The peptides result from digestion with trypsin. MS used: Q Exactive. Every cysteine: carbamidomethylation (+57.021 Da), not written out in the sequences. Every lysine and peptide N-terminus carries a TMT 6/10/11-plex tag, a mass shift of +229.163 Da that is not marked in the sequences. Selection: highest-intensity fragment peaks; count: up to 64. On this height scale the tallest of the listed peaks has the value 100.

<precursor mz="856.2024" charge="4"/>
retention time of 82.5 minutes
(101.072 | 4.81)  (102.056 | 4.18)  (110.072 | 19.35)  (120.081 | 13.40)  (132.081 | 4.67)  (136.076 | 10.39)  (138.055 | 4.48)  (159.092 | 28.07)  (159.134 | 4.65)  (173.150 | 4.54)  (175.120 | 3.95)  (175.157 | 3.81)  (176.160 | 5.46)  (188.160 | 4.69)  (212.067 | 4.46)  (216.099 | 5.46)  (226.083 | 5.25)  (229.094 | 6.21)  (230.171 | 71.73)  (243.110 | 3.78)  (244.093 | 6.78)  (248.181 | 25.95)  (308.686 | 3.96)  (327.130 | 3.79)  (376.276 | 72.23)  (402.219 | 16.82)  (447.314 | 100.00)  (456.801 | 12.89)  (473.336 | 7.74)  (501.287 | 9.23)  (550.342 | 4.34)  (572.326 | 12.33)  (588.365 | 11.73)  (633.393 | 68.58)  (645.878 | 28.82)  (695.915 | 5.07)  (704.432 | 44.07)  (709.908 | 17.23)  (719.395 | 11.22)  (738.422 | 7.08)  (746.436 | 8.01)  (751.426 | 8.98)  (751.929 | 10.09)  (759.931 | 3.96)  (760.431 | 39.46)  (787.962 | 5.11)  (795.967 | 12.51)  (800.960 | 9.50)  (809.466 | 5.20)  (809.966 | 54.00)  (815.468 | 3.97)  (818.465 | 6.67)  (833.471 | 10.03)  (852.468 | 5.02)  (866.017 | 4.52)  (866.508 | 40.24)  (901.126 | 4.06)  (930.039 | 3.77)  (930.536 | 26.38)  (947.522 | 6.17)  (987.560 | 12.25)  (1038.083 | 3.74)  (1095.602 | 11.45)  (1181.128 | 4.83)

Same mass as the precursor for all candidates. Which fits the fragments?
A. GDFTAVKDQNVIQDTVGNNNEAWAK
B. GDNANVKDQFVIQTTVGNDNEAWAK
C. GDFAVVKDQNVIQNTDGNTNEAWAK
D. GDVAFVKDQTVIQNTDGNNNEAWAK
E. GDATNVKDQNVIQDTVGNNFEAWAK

D, i.e. GDVAFVKDQTVIQNTDGNNNEAWAK. Matched b and y ion counts: 9 for A, 7 for B, 12 for C, 22 for D and 6 for E.

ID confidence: firm
Matched peaks:
mz,ion
101.072,Imm-Q
102.056,Imm-E
120.081,Imm-F
159.092,Imm-W
216.099,internal NT
229.094,internal NN
230.171,whole tag
243.110,internal QN
244.093,internal DQ
308.686,y3-NH3^2
376.276,y1
402.219,b2
447.314,y2
501.287,b3
572.326,b4
588.365,b7^2
633.393,y3
645.878,b8^2
704.432,y4
709.908,b9^2
719.395,b5
751.426,b10-H2O^2
751.929,b10-H2O^2 iso1
760.431,b10^2
800.960,b11-H2O^2
809.966,b11^2
815.468,y5-H2O
818.465,b6
833.471,y5
866.508,b12^2
930.536,b13^2
947.522,y6
987.560,b14^2
1038.083,b15^2
1095.602,b16^2
1181.128,b18^2